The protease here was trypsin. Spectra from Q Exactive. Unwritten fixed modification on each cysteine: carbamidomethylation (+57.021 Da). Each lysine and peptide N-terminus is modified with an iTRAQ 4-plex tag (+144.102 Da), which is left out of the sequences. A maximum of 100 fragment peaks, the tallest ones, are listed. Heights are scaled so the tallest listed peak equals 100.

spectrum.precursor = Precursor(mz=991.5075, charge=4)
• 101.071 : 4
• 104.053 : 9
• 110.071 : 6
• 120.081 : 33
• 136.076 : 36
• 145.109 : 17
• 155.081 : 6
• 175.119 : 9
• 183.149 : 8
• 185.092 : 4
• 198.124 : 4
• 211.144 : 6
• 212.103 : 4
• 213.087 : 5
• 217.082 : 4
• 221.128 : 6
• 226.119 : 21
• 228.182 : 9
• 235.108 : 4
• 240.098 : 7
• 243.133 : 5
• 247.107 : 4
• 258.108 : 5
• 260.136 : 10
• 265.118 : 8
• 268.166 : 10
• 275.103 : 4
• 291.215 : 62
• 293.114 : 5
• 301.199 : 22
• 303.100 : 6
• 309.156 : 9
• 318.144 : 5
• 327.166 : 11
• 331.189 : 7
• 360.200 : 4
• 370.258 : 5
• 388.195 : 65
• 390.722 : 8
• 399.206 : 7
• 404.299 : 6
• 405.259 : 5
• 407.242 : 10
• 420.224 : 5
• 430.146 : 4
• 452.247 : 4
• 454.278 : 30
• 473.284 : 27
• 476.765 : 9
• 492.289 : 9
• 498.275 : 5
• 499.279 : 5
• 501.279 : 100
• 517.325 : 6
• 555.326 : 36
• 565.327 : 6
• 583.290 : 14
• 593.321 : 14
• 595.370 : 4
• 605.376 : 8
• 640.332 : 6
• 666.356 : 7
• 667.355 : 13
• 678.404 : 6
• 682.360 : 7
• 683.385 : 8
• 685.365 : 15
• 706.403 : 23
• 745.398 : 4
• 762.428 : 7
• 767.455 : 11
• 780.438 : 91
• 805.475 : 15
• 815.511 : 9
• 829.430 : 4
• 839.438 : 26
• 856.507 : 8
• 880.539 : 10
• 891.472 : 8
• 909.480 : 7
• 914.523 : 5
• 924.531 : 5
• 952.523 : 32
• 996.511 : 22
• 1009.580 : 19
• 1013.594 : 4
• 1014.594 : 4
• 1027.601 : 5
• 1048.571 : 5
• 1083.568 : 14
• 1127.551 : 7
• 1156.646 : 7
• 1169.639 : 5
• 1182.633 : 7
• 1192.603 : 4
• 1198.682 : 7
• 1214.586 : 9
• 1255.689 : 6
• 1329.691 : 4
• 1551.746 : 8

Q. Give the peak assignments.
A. y1 at 291.22, y2 at 454.28, y3 at 555.33, y4 at 683.39, y5 at 780.44, y5 2+ at 390.72, y6 at 909.48, y7 at 996.51, y8 at 1127.55, y9 at 1214.59, b1 at 260.14, b2 at 388.20, b3 at 501.28, b5 at 685.37, b7 at 839.44, b8 at 952.52, b9 at 1083.57, b10 at 1182.63, b11 at 1329.69, b17 2+ at 1048.57, b19 2+ at 1169.64, y4-NH3 at 666.36, y5-H2O at 762.43, y6-H2O at 891.47, b5-H2O at 667.36, a2 at 360.20, a3 at 473.28, a8 at 924.53, int(PG) at 155.08, int(IP-CO) at 183.15, int(PS) at 185.09, int(PQ-CO) at 198.12, int(IP) at 211.14, int(SE) at 217.08, int(PQ) at 226.12, int(FS) at 235.11, int(LE) at 243.13, int(YT-H2O) at 247.11, int(YT) at 265.12, int(PGL) at 268.17, int(EY-H2O) at 275.10, int(EY) at 293.11, int(PQT-H2O) at 309.16, int(PQT) at 327.17, int(PK) at 370.26, int(PGLM) at 399.21, int(PSPGL) at 452.25, int(PGLMV) at 498.28, int(FPK) at 517.33, int(PSPGLM) at 583.29, int(PKPQ) at 595.37, int(PQTALE) at 640.33, int(PKPQTA) at 767.46, immonium Q at 101.07, immonium M at 104.05, immonium F at 120.08, immonium Y at 136.08, intact tag at 145.11

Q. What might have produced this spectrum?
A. DQIPSPGLMVFPKPQTALEYTFSMSEPQTYK (confident, 99%)

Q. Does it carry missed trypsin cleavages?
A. No missed cleavages.